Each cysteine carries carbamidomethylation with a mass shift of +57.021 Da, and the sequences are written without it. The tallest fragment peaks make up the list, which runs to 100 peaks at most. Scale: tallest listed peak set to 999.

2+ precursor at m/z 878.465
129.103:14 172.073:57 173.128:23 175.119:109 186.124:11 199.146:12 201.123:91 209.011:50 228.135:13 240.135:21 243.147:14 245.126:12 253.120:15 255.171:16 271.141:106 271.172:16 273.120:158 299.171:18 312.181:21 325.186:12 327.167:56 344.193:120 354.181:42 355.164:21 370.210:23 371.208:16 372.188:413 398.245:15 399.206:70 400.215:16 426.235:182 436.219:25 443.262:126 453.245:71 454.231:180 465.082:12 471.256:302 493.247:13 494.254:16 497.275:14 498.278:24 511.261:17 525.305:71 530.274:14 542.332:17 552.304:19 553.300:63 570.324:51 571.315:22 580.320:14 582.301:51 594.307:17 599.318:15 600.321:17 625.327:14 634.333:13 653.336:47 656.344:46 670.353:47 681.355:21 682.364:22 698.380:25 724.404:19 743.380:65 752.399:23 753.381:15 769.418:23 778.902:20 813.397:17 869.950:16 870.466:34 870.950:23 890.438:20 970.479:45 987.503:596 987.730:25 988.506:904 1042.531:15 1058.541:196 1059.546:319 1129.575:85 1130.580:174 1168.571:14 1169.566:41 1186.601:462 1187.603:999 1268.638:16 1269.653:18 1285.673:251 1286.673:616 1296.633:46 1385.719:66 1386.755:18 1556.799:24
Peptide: VTGNVVGAAPFSGTVSHR
Probability correct: 99%
Modified residues: none
Theoretical neutral mass: 1754.9064 Da
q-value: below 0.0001
Observed mass: 1754.915 Da
Residues the ladder does not order: V1-T2, G3-N4
Interpreted peaks: y9 = 987.50, y12 = 1186.60, b4 = 372.19, b5 = 471.26, y13 = 1285.67, y10 = 1058.54, b5-17 = 454.23, int. TGN = 273.12, a5 = 443.26, a4 = 344.19, y1 = 175.12, int. GNV = 271.14, b2 = 201.12, y11 = 1129.58, b5-18 = 453.25, y3 = 399.21, y7 = 743.38, b6-17 = 553.30, int. GN = 172.07, b6 = 570.32, y5-17 = 582.30, y6 = 656.34, y9-17 = 970.48, b4-18 = 354.18, y12-17 = 1169.57, b8 = 698.38, y4 = 498.28, int. GNVV = 370.21, b9 = 769.42, a2 = 173.13, b9-17 = 752.40, b8-17 = 681.36, b3-18 = 240.14, b4-17 = 355.16, y2 = 312.18, y8 = 890.44, b6-18 = 552.30, int. VGAA = 299.17, a6 = 542.33, y9^2 = 494.25, y13-17 = 1268.64, prec-17^2 = 869.95, y5 = 599.32, y12-18 = 1168.57, y13-18^2 = 634.33, int. VGA = 228.14, int. VV = 199.15

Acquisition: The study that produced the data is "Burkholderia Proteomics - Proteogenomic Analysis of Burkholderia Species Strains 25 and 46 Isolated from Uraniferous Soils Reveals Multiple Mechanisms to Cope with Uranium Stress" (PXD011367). Taxonomy: Burkholderia sp. H5.7(2011). Recorded for this sample: strain: SRS-46; genome: SAMN08567954; material: cells; treatment: untreated (no uranium); dose: 0 µM uranium; time: 1 day; medium: 4 M medium with 0.04% yeast extract. enzyme=trypsin. The instrument in this experiment was Q Exactive.